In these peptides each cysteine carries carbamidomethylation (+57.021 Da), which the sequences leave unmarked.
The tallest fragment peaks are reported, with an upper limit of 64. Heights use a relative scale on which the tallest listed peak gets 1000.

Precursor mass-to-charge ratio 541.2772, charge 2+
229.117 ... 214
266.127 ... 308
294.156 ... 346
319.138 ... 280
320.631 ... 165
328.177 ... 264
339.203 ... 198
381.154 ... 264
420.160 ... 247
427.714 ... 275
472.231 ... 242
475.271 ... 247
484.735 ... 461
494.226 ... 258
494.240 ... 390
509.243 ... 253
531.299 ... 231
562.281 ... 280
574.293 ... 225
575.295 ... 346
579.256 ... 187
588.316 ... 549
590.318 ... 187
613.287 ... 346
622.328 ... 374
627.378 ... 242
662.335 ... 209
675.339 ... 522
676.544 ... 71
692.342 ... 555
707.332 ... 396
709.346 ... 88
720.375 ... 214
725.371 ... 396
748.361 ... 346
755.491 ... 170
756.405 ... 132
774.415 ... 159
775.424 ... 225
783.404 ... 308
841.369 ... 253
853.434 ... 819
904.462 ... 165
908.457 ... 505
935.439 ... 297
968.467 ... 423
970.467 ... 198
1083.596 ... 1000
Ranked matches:
* IDAGHGVGPMK - 99%
Molecular formula: C46H76N14O14S; Monoisotopic mass: 1080.5386 Da; Intensity explained: 32%; Backbone bonds with an ion: 6 of 10; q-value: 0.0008; Source protein: succinate dehydrogenase (SAMN05444388_104260, A0A1M5MQF8); Location: 340-350; Taxon: Flavobacterium johnsoniae; Observed mass: 1080.540 Da
Peak labels:
y5+	531.299
y6+	588.316
y7+	725.371
y9+	853.434
y10+	968.467
y10++	484.735
b2+	229.117
b5+	494.240
b10+	935.439
internal AGH	266.127
internal HGV	294.156
internal DAGH	381.154

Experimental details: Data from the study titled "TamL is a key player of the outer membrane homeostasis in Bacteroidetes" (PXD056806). The sample derives from Flavobacterium johnsoniae. Sample conditions: medium: CYE medium. Digest: trypsin. Mass spectrometer: timsTOF Pro.